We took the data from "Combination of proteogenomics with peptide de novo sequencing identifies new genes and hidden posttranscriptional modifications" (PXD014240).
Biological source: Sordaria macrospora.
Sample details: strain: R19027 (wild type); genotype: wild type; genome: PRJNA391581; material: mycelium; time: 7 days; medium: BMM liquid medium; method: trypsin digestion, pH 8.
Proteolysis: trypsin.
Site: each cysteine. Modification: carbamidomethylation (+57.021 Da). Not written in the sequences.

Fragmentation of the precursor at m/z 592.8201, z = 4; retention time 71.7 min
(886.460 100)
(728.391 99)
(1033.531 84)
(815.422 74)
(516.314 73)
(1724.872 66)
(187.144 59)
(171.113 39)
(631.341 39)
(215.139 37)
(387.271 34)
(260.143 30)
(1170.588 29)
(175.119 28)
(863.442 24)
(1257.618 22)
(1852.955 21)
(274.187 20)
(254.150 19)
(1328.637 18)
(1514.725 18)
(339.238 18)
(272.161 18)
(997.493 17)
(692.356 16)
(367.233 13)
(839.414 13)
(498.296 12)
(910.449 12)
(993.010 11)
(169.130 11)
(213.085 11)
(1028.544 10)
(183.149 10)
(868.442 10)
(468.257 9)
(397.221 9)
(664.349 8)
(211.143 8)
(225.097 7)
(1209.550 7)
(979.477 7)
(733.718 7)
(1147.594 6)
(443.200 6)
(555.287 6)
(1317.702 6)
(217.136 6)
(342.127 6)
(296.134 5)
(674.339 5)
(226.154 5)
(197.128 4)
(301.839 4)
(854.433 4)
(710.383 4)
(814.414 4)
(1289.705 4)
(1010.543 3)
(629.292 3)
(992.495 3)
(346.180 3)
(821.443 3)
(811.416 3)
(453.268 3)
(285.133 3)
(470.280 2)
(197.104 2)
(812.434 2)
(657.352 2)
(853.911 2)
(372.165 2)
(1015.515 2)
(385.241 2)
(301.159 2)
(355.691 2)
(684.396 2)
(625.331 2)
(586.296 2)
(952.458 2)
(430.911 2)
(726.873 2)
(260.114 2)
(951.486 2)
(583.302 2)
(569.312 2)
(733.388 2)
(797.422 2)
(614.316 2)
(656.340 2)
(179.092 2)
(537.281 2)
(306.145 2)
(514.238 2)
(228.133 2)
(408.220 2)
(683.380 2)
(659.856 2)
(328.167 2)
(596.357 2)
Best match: GLTLMKPLWASHFASPDELVR
Chance of being right: 99%
Error: +4.4 ppm | Explained intensity: 82% | Source protein: Glutaminase A (SMACR_02525, A0A8S8ZQD4) | Position in protein: 307-327 | Protein's organism: Sordaria macrospora
Fragment assignments:
175.119: y1
274.187: y2
387.271: y3
516.314: y4
631.341: y5
728.391: y6
815.422: y7
408.220: y7^2
886.460: y8
1033.531: y9
1170.588: y10
1257.618: y11
1514.725: y13
814.414: y14^2
1724.872: y15
992.495: y17^2
733.388: y19^3
171.113: b2
272.161: b3
385.241: b4
1852.955: b17
498.296: y4-H2O
614.316: y5-NH3
710.383: y6-H2O
355.691: y6-H2O^2
797.422: y7-H2O
868.442: y8-H2O
1015.515: y9-H2O
854.433: y15-NH3^2
1147.594: y20-NH3^2
254.150: b3-H2O
367.233: b4-H2O
1317.702: b12-H2O
659.856: b12-NH3^2
183.149: PL-CO internal
187.144: LT-CO internal
197.104: SH-CO internal
197.128: LT-H2O internal
211.143: PL internal
213.085: PD internal
215.139: LT internal
225.097: SH internal
226.154: KP internal
260.143: MK internal
285.133: HF internal
296.134: ASH internal
306.145: FAS internal
328.167: TLM-H2O internal
339.238: KPL internal
342.127: PDE internal
346.180: TLM internal
372.165: SHF internal
397.221: PLW internal
443.200: ASHF internal
468.257: PLWA internal
470.280: LMKP internal